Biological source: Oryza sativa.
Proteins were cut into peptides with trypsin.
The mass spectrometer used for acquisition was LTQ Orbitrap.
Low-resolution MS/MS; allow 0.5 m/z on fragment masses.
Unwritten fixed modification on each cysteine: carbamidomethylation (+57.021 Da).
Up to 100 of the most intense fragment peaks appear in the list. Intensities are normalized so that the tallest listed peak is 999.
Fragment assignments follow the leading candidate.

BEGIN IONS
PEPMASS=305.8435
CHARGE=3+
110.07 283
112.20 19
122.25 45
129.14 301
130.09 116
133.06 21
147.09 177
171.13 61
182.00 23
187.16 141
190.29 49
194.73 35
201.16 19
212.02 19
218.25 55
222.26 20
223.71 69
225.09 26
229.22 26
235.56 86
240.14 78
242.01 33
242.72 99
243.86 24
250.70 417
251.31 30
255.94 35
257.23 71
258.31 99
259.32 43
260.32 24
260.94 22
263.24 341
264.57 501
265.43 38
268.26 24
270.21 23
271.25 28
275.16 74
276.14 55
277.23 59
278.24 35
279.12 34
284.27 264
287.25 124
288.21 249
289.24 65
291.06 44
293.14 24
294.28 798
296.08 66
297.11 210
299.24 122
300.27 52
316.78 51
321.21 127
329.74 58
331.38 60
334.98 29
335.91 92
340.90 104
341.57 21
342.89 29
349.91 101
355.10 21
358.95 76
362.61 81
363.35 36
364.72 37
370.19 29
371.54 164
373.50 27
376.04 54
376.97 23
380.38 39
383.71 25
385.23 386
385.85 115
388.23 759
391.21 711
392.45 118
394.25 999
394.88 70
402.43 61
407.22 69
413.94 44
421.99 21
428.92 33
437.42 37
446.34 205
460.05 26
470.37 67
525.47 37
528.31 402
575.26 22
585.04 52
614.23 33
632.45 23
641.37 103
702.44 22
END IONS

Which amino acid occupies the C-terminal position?
It is lysine (K).

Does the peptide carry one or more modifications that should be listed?
No modifications to list.

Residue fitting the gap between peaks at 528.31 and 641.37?
The peaks are 113.06 apart, matching leucine or isoleucine (L/I) with residue mass 113.08.

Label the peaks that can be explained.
{"388.23": "y3", "391.21": "b3", "264.57": "b4²⁺", "528.31": "b4", "385.23": "b6²⁺", "263.24": "y4²⁺", "129.14": "a1 or y1-H2O", "110.07": "imm. H", "147.09": "y1", "321.21": "b5²⁺", "641.37": "b5", "275.16": "y2"}

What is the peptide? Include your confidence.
{"RSFHLQK": "very strong"}

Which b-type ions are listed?
b3, b4, b5 and b6.

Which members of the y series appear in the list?
y1, y2, y3 and y4.